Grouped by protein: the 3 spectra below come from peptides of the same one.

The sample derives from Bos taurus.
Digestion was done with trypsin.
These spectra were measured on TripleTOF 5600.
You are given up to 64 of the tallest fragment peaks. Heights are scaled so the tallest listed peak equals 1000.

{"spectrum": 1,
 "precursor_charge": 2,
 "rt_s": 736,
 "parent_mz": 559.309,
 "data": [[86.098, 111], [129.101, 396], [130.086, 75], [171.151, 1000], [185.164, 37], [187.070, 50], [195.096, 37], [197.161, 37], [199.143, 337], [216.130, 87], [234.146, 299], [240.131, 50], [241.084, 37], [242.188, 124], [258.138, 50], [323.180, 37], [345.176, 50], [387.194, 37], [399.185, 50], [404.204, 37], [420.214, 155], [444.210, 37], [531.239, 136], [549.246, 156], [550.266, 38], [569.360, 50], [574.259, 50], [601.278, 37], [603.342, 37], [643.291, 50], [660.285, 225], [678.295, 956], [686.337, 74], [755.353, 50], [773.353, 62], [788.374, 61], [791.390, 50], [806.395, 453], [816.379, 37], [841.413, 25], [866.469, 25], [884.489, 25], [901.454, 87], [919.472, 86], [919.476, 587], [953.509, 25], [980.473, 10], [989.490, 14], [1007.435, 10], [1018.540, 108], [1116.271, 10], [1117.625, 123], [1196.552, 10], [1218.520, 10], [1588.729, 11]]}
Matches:
1) VVIKEEGESK, 99%
Marked peaks: 86.098 [immonium L/I] | 129.101 [y1-18] | 130.086 [y1-17] | 171.151 [a2] | 187.070 [internal-EG] | 199.143 [b2] | 216.130 [y2-18] | 234.146 [y2] | 242.188 [internal-IK] | 345.176 [y3-18] | 420.214 [y4] | 444.210 [internal-KEEG] | 531.239 [y5-18] | 549.246 [y5] | 569.360 [b5] | 660.285 [y6-18] | 678.295 [y6] | 788.374 [y7-18] | 806.395 [y7] | 866.469 [b8-18] | 884.489 [b8] | 901.454 [y8-18] | 919.472 [y8] | 953.509 [b9-18] | 1018.540 [y9]

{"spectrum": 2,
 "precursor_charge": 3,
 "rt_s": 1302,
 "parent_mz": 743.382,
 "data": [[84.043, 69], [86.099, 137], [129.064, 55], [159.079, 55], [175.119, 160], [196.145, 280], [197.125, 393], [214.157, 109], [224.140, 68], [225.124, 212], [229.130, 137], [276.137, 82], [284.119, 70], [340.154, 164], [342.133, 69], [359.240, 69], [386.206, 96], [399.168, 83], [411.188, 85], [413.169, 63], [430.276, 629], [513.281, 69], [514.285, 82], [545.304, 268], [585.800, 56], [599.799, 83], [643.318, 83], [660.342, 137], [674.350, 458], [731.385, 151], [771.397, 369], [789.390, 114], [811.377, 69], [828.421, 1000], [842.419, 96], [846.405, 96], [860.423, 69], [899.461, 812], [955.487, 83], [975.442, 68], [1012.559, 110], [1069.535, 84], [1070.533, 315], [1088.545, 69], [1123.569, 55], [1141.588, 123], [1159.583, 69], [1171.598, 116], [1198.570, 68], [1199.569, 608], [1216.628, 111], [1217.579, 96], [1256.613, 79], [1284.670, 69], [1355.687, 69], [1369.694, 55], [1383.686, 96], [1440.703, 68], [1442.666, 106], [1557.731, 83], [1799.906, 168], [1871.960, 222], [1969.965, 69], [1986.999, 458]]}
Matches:
1) QLDAFQRLDELAGPEDALAR, 98%
Marked peaks: 84.043 [immonium E-18] | 86.099 [immonium L/I] | 129.064 [internal-AG] | 175.119 [y1] | 214.157 [a2] | 224.140 [b2-18] | 225.124 [b2-17] | 229.130 [y2-17] | 276.137 [internal-FQ] | 340.154 [b3-17] | 342.133 [internal-PED] | 359.240 [y3] | 386.206 [y7(2+)] | 411.188 [b4-17] | 413.169 [internal-PEDA] | 430.276 [y4] | 513.281 [internal-QRLD] | 545.304 [y5] | 599.799 [b10-18(2+)] | 674.350 [y6] | 771.397 [y7] | 828.421 [y8] | 842.419 [b15(2+)] | 899.461 [y9] | 955.487 [b8-17] | 1069.535 [b9-18] | 1070.533 [b9-17] | 1123.569 [y11-18] | 1141.588 [y11] | 1199.569 [b10-17] | 1256.613 [y12] | 1369.694 [y13] | 1383.686 [b12-17] | 1440.703 [b13-17] | 1871.960 [y17] | 1969.965 [y18-17] | 1986.999 [y18]

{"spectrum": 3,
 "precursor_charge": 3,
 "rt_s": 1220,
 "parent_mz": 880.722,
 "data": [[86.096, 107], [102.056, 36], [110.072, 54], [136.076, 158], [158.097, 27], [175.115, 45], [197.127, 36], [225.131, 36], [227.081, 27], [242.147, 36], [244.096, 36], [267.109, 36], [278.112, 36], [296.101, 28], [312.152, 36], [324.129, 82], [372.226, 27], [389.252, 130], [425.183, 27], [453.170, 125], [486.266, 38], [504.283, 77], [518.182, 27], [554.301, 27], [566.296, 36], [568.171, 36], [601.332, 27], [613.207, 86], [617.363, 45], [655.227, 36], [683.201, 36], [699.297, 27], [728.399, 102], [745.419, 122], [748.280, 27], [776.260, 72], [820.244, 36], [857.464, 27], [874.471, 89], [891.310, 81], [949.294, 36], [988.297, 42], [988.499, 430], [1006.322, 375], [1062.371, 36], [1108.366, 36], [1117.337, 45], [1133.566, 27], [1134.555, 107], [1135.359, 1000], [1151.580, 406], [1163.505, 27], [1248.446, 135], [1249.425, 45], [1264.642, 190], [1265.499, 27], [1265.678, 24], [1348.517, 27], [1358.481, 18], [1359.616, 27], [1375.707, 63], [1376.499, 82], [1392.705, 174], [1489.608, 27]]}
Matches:
1) DAHEC(cam)YDDEIQLYNEQIDTLR, 99%
Marked peaks: 86.096 [immonium L/I] | 102.056 [immonium E] | 110.072 [immonium H] | 136.076 [immonium Y] | 267.109 [internal-HE] | 278.112 [internal-YN] | 324.129 [b3] | 372.226 [y3-17] | 389.252 [y3] | 453.170 [b4] | 486.266 [y4-18] | 504.283 [y4] | 568.171 [internal-EC(cam)YD] | 613.207 [b5] | 617.363 [y5] | 728.399 [y6-17] | 745.419 [y6] | 776.260 [b6] | 874.471 [y7] | 891.310 [b7] | 988.297 [b8-18] | 988.499 [y8] | 1006.322 [b8] | 1117.337 [b9-18] | 1133.566 [y9-18] | 1134.555 [y9-17] | 1135.359 [b9] | 1151.580 [y9] | 1248.446 [b10] | 1264.642 [y10] | 1348.517 [a11] | 1358.481 [b11-18] | 1375.707 [y11-17] | 1376.499 [b11] | 1392.705 [y11] | 1489.608 [b12]

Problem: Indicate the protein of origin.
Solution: Filensin (BFSP1, Q06002).

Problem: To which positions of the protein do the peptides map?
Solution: QLDAFQRLDELAGPEDALAR (70-89), DAHECYDDEIQLYNEQIDTLR (254-274), VVIKEEGESK (401-410).

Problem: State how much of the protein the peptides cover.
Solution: The coverage comes to 51 of 757 residues, or 7%.